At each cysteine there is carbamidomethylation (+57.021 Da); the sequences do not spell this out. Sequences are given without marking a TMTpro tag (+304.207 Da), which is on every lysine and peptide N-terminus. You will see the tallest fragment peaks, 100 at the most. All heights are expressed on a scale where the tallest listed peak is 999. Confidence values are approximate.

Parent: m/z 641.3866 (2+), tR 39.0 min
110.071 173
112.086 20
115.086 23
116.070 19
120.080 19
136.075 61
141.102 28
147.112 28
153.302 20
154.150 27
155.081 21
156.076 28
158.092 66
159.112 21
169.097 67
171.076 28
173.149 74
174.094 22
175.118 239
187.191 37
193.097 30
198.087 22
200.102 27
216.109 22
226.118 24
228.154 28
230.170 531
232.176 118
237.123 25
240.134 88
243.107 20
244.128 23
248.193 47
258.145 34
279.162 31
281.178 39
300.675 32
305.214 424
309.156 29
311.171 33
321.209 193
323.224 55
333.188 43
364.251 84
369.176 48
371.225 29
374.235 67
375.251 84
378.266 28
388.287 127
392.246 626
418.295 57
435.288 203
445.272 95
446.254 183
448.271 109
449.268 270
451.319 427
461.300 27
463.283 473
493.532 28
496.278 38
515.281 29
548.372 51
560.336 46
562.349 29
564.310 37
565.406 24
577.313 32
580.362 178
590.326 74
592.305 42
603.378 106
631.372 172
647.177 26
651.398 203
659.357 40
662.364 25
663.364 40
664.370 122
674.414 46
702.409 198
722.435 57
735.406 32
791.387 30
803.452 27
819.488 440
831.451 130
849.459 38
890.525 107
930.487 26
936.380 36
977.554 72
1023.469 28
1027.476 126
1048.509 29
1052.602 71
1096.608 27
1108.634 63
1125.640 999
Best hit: SAPAAEK
ID confidence: confident
Next best: none
Modified residues: only the fixed ones; Chemical formula: C44[13C]14H98N10[15N]4O17; Monoisotopic mass: 1280.7585 Da; Precursor mass error: +0.1 ppm; Intensity explained: 43%; Backbone bonds with an ion: 6 of 6; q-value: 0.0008; From protein: GATA zinc finger domain-containing protein 1 (Gatad1, Q920S3); Protein's organism: Mus musculus; Neutral mass: 1280.759 Da; Residues whose order the peaks leave open: none
Ion assignments:
y_1 451.319
y_2 580.362
y_3 651.398
y_4 722.435
y_5 819.488
y_6 890.525
b_1 392.246
b_2 463.283
b_3 560.336
b_4 631.372
b_5 702.409
b_6 831.451
y_2-H2O 562.349
b_2-H2O 445.272
a_1 364.251
a_2 435.288
a_4 603.378
a_5 674.414
a_6 803.452
internal-APA 240.134
internal-APAA 311.171
internal-PAAE 369.176
intact tag 305.214

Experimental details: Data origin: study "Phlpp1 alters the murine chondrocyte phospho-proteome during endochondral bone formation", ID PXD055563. Derived from Mus musculus. The sample: material: chondrocytes; extract: total protein (unenriched); fraction: 02. The sample was digested using trypsin. Acquisition was done on Orbitrap Fusion Lumos.